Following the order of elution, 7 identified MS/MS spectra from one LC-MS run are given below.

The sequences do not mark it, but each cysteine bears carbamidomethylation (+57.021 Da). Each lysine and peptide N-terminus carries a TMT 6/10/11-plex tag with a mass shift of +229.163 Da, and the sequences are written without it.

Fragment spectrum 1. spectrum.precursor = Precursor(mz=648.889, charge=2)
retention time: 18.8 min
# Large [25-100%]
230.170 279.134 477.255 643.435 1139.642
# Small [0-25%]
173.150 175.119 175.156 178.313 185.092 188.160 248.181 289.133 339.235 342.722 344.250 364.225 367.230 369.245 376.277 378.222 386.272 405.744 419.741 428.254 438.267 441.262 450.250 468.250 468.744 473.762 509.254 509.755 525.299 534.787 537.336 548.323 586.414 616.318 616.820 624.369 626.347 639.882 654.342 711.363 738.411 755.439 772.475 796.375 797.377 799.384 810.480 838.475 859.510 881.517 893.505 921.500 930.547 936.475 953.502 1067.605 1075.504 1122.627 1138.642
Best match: HASEGPLK, 0.99
Modified residues: only the fixed ones
Formula: C52[13C]8H99N13[15N]2O16
Residues whose order the peaks leave open: P6-L7
Ion assignments: whole tag at 230.170, a1 at 339.235, b1 at 367.230, y1 at 376.277, b2 at 438.267, b3 at 525.299, y3 at 586.414, a4 at 626.347, prec-H2O 2+ at 639.882, y4 at 643.435, b4 at 654.342, b5 at 711.363, y5 at 772.475, y6 at 859.510, a7 at 893.505, b7 at 921.500, y7 at 930.547

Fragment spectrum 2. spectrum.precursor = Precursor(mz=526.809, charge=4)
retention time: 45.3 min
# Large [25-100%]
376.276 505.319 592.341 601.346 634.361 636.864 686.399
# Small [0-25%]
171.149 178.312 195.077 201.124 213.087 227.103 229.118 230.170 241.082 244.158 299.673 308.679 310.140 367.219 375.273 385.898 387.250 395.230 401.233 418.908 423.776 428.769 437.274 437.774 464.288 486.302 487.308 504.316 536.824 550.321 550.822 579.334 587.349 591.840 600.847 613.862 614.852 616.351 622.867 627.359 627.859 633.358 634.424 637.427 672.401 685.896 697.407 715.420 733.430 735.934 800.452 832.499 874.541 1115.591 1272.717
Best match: KGETPETAVVEEK, 0.99
Modified residues: only the fixed ones
Formula: C84[13C]12H161N18[15N]3O30
Residues whose order the peaks leave open: K1-E3
Ion assignments: int VE-CO at 201.124, int PE at 227.103, int VE at 229.118, whole tag at 230.170, y2-H2O 2+ at 244.158, y3-H2O 2+ at 308.679, y4 2+ at 367.219, y1 at 376.276, b3 2+ at 387.250, b4-H2O 2+ at 428.769, b4 2+ at 437.774, b5 2+ at 486.302, y2-H2O at 487.308, y2 at 505.319, b6 2+ at 550.822, b7-H2O 2+ at 592.341, b7 2+ at 601.346, y3-H2O at 616.351, b8-H2O 2+ at 627.859, y3 at 634.361, b8 2+ at 636.864, b9 2+ at 686.399, y4-H2O at 715.420, y4 at 733.430, b10 2+ at 735.934, b11 2+ at 800.452, y5 at 832.499, b4 at 874.541, b8 at 1272.717

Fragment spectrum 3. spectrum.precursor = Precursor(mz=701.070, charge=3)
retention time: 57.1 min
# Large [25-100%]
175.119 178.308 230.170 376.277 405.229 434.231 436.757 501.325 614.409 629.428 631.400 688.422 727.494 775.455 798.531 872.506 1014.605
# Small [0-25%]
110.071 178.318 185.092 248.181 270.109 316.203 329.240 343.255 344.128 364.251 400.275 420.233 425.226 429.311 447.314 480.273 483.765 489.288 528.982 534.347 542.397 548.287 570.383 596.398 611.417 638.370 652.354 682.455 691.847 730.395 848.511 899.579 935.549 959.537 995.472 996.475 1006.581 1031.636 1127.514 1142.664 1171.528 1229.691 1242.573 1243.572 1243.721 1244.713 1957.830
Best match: AVTIIATDQSPSGPSAK, 0.99
Modified residues: only the fixed ones
Formula: C86[13C]8H159N21[15N]2O30
Residues whose order the peaks leave open: A1-V2
Ion assignments: int SP at 185.092, whole tag at 230.170, y4 2+ at 316.203, y1 at 376.277, b2 at 400.275, y7 2+ at 436.757, y2 at 447.314, y8 2+ at 480.273, b3 at 501.325, y3 at 534.347, b4-H2O at 596.398, b4 at 614.409, y4 at 631.400, y5 at 688.422, b5 at 727.494, y6 at 775.455, b6 at 798.531, y7 at 872.506, b7 at 899.579, y8 at 959.537, b8 at 1014.605, b9 at 1142.664, b10 at 1229.691

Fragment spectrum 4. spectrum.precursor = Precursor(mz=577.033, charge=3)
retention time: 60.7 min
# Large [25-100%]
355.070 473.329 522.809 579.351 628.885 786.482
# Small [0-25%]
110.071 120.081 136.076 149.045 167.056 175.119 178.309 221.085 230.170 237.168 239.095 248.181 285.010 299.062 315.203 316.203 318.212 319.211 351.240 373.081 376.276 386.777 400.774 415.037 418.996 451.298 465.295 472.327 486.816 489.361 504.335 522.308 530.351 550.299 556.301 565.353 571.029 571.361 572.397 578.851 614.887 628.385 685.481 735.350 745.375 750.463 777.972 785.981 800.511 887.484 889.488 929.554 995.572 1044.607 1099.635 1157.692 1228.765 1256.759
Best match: KNVEDLVPK, 0.99
Modified residues: only the fixed ones
Formula: C70[13C]12H140N15[15N]3O21
Residues whose order the peaks leave open: K1-N2
Ion assignments: whole tag at 230.170, y2 2+ at 237.168, b2 2+ at 351.240, y1 at 376.276, b3 2+ at 400.774, b4 2+ at 465.295, y2 at 473.329, b5 2+ at 522.809, prec-H2O 3+ at 571.029, prec-NH3 3+ at 571.361, y3 at 572.397, b6 2+ at 579.351, b7 2+ at 628.885, y4 at 685.481, y5 at 800.511, y6 at 929.554, b5 at 1044.607, b6 at 1157.692, a7 at 1228.765, b7 at 1256.759

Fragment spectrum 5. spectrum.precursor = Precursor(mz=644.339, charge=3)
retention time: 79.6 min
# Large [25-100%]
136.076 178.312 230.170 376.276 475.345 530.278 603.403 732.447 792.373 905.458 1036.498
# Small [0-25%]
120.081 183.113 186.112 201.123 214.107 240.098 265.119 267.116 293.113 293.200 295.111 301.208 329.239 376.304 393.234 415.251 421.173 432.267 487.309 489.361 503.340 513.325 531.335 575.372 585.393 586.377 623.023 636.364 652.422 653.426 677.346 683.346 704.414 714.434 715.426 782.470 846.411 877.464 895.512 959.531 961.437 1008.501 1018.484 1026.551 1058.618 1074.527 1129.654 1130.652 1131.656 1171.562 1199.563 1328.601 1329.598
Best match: ANDFDLMYEQVK, 0.99
Modified residues: only the fixed ones
Formula: C81[13C]8H137N17[15N]2O26S
Residues whose order the peaks leave open: none
Ion assignments: imm(F) at 120.081, imm(Y) at 136.076, whole tag at 230.170, int YE-CO at 265.119, int MY-CO at 267.116, int YE at 293.113, int MY at 295.111, b1 at 301.208, y1 at 376.276, b2 at 415.251, int YEQ at 421.173, y2 at 475.345, b3 at 530.278, y3-H2O at 585.393, y3-NH3 at 586.377, y3 at 603.403, b4 at 677.346, y4-H2O at 714.434, y4-NH3 at 715.426, y4 at 732.447, b5 at 792.373, a6 at 877.464, y5 at 895.512, b6 at 905.458, a7 at 1008.501, b7-H2O at 1018.484, y6 at 1026.551, b7 at 1036.498, a8 at 1171.562, b8 at 1199.563, b9 at 1328.601, b9 13C at 1329.598

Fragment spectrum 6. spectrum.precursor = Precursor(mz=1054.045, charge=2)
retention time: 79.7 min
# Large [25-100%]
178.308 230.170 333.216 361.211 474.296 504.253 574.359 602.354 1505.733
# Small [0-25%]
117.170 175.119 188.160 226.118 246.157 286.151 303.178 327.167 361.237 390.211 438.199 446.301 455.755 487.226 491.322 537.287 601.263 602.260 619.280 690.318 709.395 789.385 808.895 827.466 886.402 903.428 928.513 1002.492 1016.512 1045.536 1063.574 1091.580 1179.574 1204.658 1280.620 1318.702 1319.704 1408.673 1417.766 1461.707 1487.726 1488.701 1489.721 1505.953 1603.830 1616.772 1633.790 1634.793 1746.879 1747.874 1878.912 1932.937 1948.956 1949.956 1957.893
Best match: MIQPQTYLNVADNSGAR, 0.99
Modified residues: only the fixed ones
Formula: C87[13C]4H148N25[15N]O29S
Residues whose order the peaks leave open: none
Ion assignments: y1 at 175.119, int QP at 226.118, whole tag at 230.170, y2 at 246.157, y3-NH3 at 286.151, y3 at 303.178, int PQT at 327.167, a1 at 333.216, b1 at 361.211, y4 at 390.211, a2 at 446.301, b2 at 474.296, y5-NH3 at 487.226, y5 at 504.253, a3 at 574.359, y6-H2O at 601.263, y6-NH3 at 602.260, b3 at 602.354, y6 at 619.280, y7 at 690.318, y8 at 789.385, y15-NH3 2+ at 808.895, b5 at 827.466, y9-NH3 at 886.402, y9 at 903.428, b6 at 928.513, y10 at 1016.512, prec-NH3 2+ at 1045.536, a7 at 1063.574, b7 at 1091.580, y11 at 1179.574, b8 at 1204.658, y12 at 1280.620, b9 at 1318.702, b9 13C at 1319.704, y13 at 1408.673, b10 at 1417.766, y14-H2O at 1487.726, y14-NH3 at 1488.701, y14 at 1505.733, b12 at 1603.830, y15-NH3 at 1616.772, y15 at 1633.790, y15 13C at 1634.793, y16 at 1746.879, y16 13C at 1747.874

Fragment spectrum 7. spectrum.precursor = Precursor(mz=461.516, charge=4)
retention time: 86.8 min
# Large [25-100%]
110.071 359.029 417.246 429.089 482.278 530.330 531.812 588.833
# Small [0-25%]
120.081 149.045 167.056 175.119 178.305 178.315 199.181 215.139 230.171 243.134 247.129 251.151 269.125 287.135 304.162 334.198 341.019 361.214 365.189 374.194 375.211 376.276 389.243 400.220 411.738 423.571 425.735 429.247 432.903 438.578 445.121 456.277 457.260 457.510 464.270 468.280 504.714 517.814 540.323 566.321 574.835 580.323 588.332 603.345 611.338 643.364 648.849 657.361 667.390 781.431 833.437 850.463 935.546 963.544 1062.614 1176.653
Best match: SRFETLVNHLIER, 0.99
Modified residues: only the fixed ones
Formula: C79[13C]4H136N23[15N]O23
Residues whose order the peaks leave open: S1-E4
Ion assignments: imm(H) at 110.071, imm(F) at 120.081, y1 at 175.119, int TL at 215.139, whole tag at 230.171, int IE at 243.134, int HL at 251.151, y2-NH3 at 287.135, y2 at 304.162, y5 2+ at 334.198, b4 2+ at 375.211, y3-NH3 at 400.220, y3 at 417.246, b5 2+ at 425.735, b9 3+ at 438.578, b2-NH3 at 456.277, prec-NH3 4+ at 457.260, prec-NH3 4+ 13C at 457.510, b6 2+ at 482.278, y4 at 530.330, b7 2+ at 531.812, b8-NH3 2+ at 580.323, b8 2+ at 588.833, b3-NH3 at 603.345, b9-NH3 2+ at 648.849, b9 2+ at 657.361, y5 at 667.390, y6 at 781.431, b5-NH3 at 833.437, b5 at 850.463, a6 at 935.546, b6 at 963.544, b7 at 1062.614, b8 at 1176.653

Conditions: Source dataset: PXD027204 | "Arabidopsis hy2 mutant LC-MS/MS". The sample was taken from Arabidopsis thaliana. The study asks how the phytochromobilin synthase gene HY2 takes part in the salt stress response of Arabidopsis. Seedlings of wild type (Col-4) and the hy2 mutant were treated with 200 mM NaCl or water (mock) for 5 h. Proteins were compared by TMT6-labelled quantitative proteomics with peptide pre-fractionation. Recorded for this sample: strain: Col-4; material: seedlings; genotype: wild type; medium: half-strength Murashige and Skoog, 1% sucrose, agar; fraction: 5. Digest: trypsin. Run on Orbitrap Fusion Lumos, fragmented with HCD.